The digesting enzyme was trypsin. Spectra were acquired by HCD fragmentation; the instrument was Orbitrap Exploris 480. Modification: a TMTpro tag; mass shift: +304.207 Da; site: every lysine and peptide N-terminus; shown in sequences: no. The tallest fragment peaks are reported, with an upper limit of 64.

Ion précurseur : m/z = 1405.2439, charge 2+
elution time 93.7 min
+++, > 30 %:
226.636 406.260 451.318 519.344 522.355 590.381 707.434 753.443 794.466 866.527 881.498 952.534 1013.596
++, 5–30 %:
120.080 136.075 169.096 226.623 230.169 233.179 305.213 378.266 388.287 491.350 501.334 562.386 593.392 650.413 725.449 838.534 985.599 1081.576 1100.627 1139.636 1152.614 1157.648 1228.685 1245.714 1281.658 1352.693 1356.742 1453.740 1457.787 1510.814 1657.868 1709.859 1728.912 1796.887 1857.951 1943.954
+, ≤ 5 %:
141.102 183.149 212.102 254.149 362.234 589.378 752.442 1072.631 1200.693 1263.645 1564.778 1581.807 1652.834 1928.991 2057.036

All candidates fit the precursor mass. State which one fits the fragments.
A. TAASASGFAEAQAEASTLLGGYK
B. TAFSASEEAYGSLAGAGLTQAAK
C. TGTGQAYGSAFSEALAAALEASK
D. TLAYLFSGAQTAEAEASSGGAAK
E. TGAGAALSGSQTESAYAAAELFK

Choose D, TLAYLFSGAQTAEAEASSGGAAK. Matched b and y ions: 2 for A, 4 for B, 2 for C, 34 for D and 2 for E.

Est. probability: 0.99
Matched peaks:
* 753.443 = b4
* 590.381 = b3
* 866.527 = b5
* 451.318 = y1
* 519.344 = b2
* 1013.596 = b6
* 406.260 = b1
* 881.498 = y7
* 707.434 = y5
* 952.534 = y8
* 522.355 = y2
* 794.466 = y6
* 1100.627 = b7
* 1152.614 = y10
* 725.449 = a4
* 650.413 = y4
* 1356.742 = b10
* 1081.576 = y9
* 1228.685 = b9
* 1453.740 = y13
* 1281.658 = y11
* 305.213 = intact tag
* 593.392 = y3
* 1352.693 = y12
* 1157.648 = b8
* 1657.868 = b13
* 491.350 = a2
* 838.534 = a5
* 985.599 = a6
* 562.386 = a3
* 1796.887 = y17
* 1457.787 = b11
* 120.080 = imm(F)
* 136.075 = imm(Y)
* 1139.636 = b8-H2O
* 1943.954 = y18
* 1709.859 = y16
* 501.334 = b2-H2O
* 1857.951 = b15
* 1728.912 = b14
* 1510.814 = b12-H2O
* 378.266 = a1
* 1581.807 = y14
* 2057.036 = y19
* 1928.991 = b16
* 1263.645 = y11-H2O
* 1200.693 = a9
* 1652.834 = y15
* 1564.778 = y14-NH3
* 1072.631 = a7